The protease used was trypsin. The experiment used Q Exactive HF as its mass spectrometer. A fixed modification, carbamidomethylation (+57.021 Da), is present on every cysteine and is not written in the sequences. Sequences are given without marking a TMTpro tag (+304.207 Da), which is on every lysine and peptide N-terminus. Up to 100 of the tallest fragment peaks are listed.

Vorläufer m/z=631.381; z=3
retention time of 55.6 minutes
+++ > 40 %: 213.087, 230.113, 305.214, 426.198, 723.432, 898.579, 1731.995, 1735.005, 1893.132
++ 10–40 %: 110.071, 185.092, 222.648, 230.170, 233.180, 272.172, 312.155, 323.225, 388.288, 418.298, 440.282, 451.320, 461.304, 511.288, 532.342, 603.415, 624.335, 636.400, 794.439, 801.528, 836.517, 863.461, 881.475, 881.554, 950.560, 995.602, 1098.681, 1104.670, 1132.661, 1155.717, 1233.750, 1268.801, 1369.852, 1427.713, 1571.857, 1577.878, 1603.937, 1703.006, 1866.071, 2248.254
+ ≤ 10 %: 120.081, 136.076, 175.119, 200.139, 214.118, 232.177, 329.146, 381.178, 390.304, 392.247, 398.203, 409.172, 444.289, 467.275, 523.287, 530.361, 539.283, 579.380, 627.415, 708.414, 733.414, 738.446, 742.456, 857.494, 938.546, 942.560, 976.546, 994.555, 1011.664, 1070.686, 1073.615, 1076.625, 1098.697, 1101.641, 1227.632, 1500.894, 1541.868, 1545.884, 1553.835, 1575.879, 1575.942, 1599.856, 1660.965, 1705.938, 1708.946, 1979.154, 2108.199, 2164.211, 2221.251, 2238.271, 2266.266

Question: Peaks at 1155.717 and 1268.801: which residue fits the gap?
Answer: Observed difference: 113.084. Matching residue: leucine or isoleucine (L/I). Residue mass: 113.084.

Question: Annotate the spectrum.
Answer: 898.579 y_5, 305.214 intact tag, 1155.717 y_8, 881.475 b_6, 624.335 b_3, 801.528 y_4, 1603.937 b_10-NH3, 1268.801 y_9, 881.554 y_5-NH3, 863.461 b_6-H2O, 272.172 y_2, 794.439 b_5, 1369.852 y_10, 976.546 b_7-H2O, 175.119 y_1, 1098.697 y_7, 1011.664 y_6, 392.247 b_1, 994.555 b_7, 523.287 b_2, 1500.894 y_11

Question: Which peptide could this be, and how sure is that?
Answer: SMTLGSLPPKPR
Conf.: very strong, 99%

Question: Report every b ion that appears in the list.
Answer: b1, b2, b3, b5, b6 and b7.

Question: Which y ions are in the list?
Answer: y1, y2, y4, y5, y6, y7, y8, y9, y10 and y11.